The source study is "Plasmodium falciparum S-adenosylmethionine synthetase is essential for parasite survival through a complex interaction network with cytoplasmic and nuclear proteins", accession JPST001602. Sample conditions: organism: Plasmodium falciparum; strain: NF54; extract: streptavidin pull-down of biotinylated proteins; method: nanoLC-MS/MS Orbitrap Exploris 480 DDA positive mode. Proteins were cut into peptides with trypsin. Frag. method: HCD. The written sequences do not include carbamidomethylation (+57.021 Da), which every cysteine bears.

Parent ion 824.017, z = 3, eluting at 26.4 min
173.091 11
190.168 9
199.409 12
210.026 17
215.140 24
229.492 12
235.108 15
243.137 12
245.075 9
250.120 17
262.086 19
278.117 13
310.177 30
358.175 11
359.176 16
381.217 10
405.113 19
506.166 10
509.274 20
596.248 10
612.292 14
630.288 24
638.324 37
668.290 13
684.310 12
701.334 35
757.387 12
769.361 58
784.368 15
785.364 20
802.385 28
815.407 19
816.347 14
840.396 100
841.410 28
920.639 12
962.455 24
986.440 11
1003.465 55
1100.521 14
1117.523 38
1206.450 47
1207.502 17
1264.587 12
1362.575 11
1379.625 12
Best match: KNDGNTATCEDFNYAMEQAYK
ID confidence: near certain
Not ruled out: none
Explained intensity: 64%; Bond coverage: 14 of 20; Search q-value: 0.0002
Assignments: internal-YA 235.108; internal-NY-CO 250.120; internal-TC 262.086; internal-NY 278.117; y_2 310.177; b_3 358.175; y_3 381.217; internal-CED 405.113; y_4 509.274; b_6 630.288; y_5 638.324; b_7-NH3 684.310; b_7 701.334; y_6 769.361; b_8-H2O 784.368; b_8-NH3 785.364; b_8 802.385; y_7 840.396; y_8-NH3 986.440; y_8 1003.465; y_9 1117.523; y_10 1264.587; y_11-NH3 1362.575; y_11 1379.625